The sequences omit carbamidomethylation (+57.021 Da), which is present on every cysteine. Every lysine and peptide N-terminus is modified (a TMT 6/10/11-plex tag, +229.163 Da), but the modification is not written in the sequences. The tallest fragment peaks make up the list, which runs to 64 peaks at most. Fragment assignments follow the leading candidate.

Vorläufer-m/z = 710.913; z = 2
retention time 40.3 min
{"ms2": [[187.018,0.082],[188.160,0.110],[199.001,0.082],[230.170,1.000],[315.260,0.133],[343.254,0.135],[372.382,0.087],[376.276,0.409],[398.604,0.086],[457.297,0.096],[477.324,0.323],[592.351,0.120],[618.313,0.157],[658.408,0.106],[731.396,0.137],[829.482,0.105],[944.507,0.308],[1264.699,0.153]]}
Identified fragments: 376.276: y1, 477.324: y2, 592.351: y3, 343.254: b1, 457.297: b2, 829.482: b5, 944.507: b6, 315.260: a1, 230.170: intact tag
Suggested sequence: INQMLDTK
Assignment confidence: confident, 99%
Formula: C56[13C]8H111N13[15N]2O18S | Calculated mass: 1419.8161 Da | Matched intensity: 72% | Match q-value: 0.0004 | Precursor neutral mass: 1419.811 Da | Order not fixed by the main ion series: Q3-L5

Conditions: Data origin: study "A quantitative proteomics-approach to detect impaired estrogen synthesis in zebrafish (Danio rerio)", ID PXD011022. The sample under study is from Danio rerio. Peptides were generated by digestion with trypsin. Analysis was carried out on Q Exactive.